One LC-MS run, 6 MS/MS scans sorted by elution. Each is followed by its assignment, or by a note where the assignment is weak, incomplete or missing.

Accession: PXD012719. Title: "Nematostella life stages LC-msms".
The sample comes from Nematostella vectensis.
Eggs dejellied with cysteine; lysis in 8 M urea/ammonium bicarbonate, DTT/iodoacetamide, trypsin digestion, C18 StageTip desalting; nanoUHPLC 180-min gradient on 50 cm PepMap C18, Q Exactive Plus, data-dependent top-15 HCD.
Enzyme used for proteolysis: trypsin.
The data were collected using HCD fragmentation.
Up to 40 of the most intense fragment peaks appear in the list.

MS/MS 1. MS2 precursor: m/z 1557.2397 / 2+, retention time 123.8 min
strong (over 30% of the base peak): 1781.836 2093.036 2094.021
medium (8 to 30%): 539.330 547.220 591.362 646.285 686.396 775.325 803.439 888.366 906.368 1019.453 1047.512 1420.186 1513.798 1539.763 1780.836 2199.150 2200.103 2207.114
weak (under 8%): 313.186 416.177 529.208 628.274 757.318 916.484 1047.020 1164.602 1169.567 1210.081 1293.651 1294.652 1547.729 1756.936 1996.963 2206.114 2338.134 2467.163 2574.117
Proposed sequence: TGDAAMVEMIPSKPMC(cam)VETFTEFPPLGR picked at isotope +2
Confidence: 90%
Fragment matches: 2093.04: y18, 1781.84: y15 isotope, 1780.84: y15, 906.37: b9, 539.33: y5, 775.33: b8, 1019.45: b10, 547.22: b6, 686.40: y6, 646.29: b7, 2207.11: y19 isotope, 888.37: b9-H2O, 313.19: int. PSK, 757.32: b8-H2O, 529.21: b6-H2O, 1164.60: y10, 1294.65: y11 isotope, 416.18: b5, 1293.65: y11, 628.27: b7-H2O, 1047.02: y18++, 916.48: y8, 1547.73: precursor-NH3++, 2206.11: y19

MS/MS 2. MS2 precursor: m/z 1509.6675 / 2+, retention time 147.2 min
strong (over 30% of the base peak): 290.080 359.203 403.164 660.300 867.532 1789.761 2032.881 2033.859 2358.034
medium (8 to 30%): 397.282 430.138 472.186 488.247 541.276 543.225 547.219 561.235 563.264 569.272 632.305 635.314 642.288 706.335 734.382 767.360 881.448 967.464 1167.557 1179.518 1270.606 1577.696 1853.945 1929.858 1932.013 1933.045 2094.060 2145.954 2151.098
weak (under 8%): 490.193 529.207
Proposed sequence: C(cam)ELSAVPDIGWPDC(cam)FNSGMFVFEPSR picked at isotope +1
Confidence: 99%
Fragment matches: 1789.76: y15, 2358.03: y20, 359.20: y3, 290.08: b2, 403.16: b3, 2032.88: y17, 660.30: b6, 543.23: b5-H2O, 561.24: b5, 1179.52: y20++, 635.31: y5, 569.27: int. PDIGW, 1577.70: y13, 488.25: y4, 881.45: y7, 632.31: a6, 472.19: b4-H2O, 642.29: b6-H2O, 967.46: b9-H2O, 734.38: y6, 2145.95: y18, 490.19: b4

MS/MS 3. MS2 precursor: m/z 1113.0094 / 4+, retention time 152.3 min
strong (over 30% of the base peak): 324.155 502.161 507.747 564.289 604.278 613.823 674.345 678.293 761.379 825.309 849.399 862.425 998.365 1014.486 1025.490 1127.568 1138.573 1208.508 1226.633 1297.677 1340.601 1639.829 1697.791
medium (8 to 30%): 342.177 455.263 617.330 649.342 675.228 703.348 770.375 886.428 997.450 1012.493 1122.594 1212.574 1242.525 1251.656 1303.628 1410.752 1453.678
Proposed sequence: LDIPLEEAMAEQPDEC(cam)PPEPMDSEDPLFLLYTSGSTGQPK picked at isotope +2
Confidence: 80%
Other contenders: LDIPLEEAMAEQ(deam)PDEC(cam)PPEPMDSEDPLFLLYTSGSTGQPK picked at isotope +1 10%
The extra dalton could be deamidation or an isotope peak.
Fragment matches (first sequence): 1025.49: y10, 862.43: y9, 674.35: y7, 761.38: y8, 1138.57: y11, 324.16: int. PPE, 502.16: int. PDEC(cam), 1303.63: y24++, 675.23: int. PMDSED, 1251.66: y12, 1012.49: b9, 1212.57: b11, 617.33: y6

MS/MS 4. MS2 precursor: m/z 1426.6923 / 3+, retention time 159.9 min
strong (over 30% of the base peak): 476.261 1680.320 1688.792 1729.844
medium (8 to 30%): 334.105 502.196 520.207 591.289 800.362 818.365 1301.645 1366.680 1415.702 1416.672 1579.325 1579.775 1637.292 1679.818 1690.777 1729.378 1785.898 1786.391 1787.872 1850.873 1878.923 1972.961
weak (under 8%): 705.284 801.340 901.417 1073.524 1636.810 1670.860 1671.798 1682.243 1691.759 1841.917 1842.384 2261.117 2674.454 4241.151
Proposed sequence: SVM(ox)DAGQLVSDDLVVELIDDN(deam)LTKPEC(cam)QNGWLLDGFPR picked at isotope +2
Confidence: 90%
Fragment matches: 476.26: y4, 1680.32: y29++, 1729.84: y30++, 1688.79: y14, 1786.39: y31++, 1878.92: y33++, 818.37: b8, 520.21: b5, 334.11: int. M(ox)DA, 502.20: b5-H2O, 1787.87: b17, 1415.70: y24++, 1301.65: y22++, 591.29: y5, 800.36: b8-H2O, 1841.92: y32-NH3++, 705.28: b7, 1073.52: y18++, 1671.80: y29-NH3++, 1636.81: y28++, 801.34: b8-NH3

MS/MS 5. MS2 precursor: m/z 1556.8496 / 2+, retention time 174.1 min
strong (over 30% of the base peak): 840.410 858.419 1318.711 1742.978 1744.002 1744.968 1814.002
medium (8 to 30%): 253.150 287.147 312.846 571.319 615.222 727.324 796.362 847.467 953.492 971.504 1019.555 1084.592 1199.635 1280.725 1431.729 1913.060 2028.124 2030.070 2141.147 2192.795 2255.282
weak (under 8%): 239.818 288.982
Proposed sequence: SEATQDLLLLDVAPLTLGLETAGGVMTAAIK picked at isotope +1
Confidence: 90%
Fragment matches: 1742.98: y18, 1814.00: y19, 840.41: b8-H2O, 858.42: b8, 1318.71: y14, 2028.12: y21, 847.47: y9, 1199.64: b11, 727.32: b7-H2O, 1913.06: y20, 2141.15: y22, 971.50: b9, 953.49: b9-H2O, 1019.56: y11, 1084.59: b10, 615.22: b6-NH3

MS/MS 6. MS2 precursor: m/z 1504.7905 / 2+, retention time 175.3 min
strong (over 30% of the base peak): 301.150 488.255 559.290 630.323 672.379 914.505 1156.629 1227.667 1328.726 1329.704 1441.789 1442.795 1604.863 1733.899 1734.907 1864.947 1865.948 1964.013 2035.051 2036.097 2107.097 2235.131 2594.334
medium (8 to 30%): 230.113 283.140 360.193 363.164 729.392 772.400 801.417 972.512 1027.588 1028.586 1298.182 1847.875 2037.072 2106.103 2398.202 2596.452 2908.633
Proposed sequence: ISAAAPVYQAAVMEYLTAEILELAGNAAR picked at isotope +2
Confidence: 60%
Other contenders: ISAAAPVYQ(deam)AAVMEYLTAEILELAGNAAR picked at isotope +1 40%
The extra dalton could be deamidation or an isotope peak.
Fragment matches (first sequence): 1865.95: y17 isotope, 1864.95: y17, 488.26: y5, 1328.73: y13, 559.29: y6, 2107.10: y20 isotope, 1604.86: y15, 672.38: y7, 1734.91: y16 isotope, 301.15: int. SAAA, 630.32: int. PVYQAA, 1156.63: y11, 2035.05: y19, 1227.67: y12, 1964.01: y18, 1733.90: y16, 1442.80: y14 isotope, 914.51: y9, 1441.79: y14, 801.42: y8, 230.11: int. SAA, 1028.59: y10 isotope, 2106.10: y20, 972.51: b10, 1027.59: y10, 360.19: int. PVY, 363.16: int. YQA